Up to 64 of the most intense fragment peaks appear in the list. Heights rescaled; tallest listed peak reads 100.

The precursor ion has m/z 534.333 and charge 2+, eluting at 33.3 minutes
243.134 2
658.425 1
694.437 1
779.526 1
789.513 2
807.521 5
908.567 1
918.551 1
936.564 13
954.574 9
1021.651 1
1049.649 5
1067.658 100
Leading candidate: (pyro)-QAKVRKLEL - 0.99
Molecular formula: C48H86N14O13; Theoretical neutral mass: 1066.6499 Da; Share of listed intensity explained: 89%; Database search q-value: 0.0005; Taxon: Homo sapiens; Observed mass: 1066.651 Da
Labelled peaks:
y5: 658.425
b6: 694.437
b7: 807.521
b8: 936.564
y2-H2O: 243.134
b7-H2O: 789.513
b8-H2O: 918.551
a7: 779.526
a8: 908.567
prec: 1067.658

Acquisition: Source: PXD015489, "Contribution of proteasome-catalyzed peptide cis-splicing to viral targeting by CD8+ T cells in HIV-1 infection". Sample species: Homo sapiens. Recorded for this sample: strain: C8166; material: T cell line cells; treatment: uninfected; extract: HLA class I-bound peptides (W6/32 immunoprecipitation). No protease step here; the peptides were measured undigested. Note that the instrument was Orbitrap Fusion Lumos.